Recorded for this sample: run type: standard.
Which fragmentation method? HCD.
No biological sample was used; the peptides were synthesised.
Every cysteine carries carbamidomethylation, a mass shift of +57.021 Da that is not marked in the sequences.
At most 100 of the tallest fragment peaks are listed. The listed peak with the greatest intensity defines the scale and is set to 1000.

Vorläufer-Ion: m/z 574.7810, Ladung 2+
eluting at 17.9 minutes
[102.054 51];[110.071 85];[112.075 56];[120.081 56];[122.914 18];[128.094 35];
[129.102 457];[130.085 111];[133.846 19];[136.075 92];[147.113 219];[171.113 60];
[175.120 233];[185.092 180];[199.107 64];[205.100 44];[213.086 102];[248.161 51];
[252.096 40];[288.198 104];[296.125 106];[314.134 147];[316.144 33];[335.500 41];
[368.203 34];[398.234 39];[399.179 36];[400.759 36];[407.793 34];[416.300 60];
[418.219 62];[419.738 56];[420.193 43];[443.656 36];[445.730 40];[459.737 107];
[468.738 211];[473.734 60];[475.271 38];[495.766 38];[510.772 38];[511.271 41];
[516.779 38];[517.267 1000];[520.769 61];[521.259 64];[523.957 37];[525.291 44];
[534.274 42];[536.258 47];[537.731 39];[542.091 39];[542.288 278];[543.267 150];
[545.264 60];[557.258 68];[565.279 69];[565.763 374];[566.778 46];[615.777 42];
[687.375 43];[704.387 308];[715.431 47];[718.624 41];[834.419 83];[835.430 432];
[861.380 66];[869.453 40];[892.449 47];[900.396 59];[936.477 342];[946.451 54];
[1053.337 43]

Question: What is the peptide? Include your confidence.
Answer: DPTMQCKIR
Conf.: near certain, 99%
Alternatives: n/a

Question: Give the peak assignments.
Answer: 171.113: internal PT-CO, 175.120: y1, 185.092: a2, 199.107: internal PT, 213.086: b2, 288.198: y2, 296.125: b3-H2O, 314.134: b3, 416.300: y3, 418.219: y6++, 459.737: y7-H2O++, 468.738: y7++, 517.267: y8++, 704.387: y5, 835.430: y6, 936.477: y7

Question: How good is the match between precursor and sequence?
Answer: Error -0.3 ppm vs. calculated m/z 574.7812.